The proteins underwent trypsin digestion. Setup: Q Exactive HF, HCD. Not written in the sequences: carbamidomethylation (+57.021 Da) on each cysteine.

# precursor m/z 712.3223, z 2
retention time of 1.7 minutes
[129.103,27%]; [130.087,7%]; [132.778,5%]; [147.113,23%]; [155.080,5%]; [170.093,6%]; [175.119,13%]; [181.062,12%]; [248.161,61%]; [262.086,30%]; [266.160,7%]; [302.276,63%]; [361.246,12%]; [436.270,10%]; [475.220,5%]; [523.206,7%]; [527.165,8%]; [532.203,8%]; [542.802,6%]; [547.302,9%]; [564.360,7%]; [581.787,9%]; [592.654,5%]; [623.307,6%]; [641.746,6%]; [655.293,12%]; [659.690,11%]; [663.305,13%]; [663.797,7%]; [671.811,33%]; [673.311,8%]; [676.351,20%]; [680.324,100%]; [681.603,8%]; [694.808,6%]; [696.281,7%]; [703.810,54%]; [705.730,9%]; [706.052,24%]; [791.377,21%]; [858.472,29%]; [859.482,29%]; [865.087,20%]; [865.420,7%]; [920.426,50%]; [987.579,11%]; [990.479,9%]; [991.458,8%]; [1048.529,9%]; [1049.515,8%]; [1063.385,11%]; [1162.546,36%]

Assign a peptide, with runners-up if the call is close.
NM(ox)NKEDEGEITK
How sure: 99%

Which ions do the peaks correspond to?
129.103 = y1-H2O | 130.087 = y1-NH3 | 147.113 = y1 | 248.161 = y2 | 262.086 = b2 | 361.246 = y3 | 523.206 = b9-H2O++ | 532.203 = b9++ | 547.302 = y5 | 581.787 = y10++ | 655.293 = y11++ | 676.351 = y6 | 680.324 = precursor-CH4SO++ | 703.810 = precursor-NH3++ | 791.377 = y7 | 920.426 = y8 | 1048.529 = y9 | 1063.385 = b9 | 1162.546 = y10

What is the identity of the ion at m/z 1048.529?
m/z 1048.529 is due to y9, that is, the last 9 residues (KEDEGEITK), charge 1+.

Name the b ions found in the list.
b2 and b9.

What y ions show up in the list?
y1, y2, y3, y5, y6, y7, y8, y9, y10 and y11.